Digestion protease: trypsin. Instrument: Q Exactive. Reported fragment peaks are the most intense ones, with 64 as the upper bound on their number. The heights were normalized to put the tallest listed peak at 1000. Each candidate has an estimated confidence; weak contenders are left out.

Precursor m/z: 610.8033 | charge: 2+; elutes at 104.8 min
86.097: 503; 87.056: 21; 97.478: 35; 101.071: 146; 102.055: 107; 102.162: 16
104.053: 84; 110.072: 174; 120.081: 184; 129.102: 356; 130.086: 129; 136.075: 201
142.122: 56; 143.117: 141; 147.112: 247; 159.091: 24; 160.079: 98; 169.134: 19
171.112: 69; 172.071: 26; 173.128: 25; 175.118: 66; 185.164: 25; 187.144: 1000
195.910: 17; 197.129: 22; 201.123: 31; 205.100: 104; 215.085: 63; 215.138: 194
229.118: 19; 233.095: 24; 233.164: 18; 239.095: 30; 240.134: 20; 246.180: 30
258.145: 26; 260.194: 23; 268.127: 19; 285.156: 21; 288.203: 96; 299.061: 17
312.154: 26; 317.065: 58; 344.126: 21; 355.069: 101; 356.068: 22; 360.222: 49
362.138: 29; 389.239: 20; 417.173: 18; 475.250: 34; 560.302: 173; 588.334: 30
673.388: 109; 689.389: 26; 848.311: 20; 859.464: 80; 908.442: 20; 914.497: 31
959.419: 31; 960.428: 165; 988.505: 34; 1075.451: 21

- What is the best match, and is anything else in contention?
  MTEWIGNLEK
Conf.: high, 99%

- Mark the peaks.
  147.11 is y(1), 389.24 is y(3), 560.30 is y(5), 673.39 is y(6), 859.46 is y(7), 988.51 is y(8), 233.10 is b(2), 362.14 is b(3), 129.10 is y(1)-H2O, 130.09 is y(1)-NH3, 258.15 is y(2)-H2O, 215.09 is b(2)-H2O, 344.13 is b(3)-H2O, 205.10 is a(2), 285.16 is int. IGN, 417.17 is int. TEW, 86.10 is imm. L/I, 87.06 is imm. N, 102.06 is imm. E, 104.05 is imm. M, 159.09 is imm. W

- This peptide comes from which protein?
  Exocyst complex component SEC6 (SEC6, P32844), residues 430 to 439.

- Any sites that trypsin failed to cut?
  No missed cleavages.

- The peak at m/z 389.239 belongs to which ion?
  The signal at m/z 389.239 is annotated y(3): the last 3 residues (LEK), charge 1+.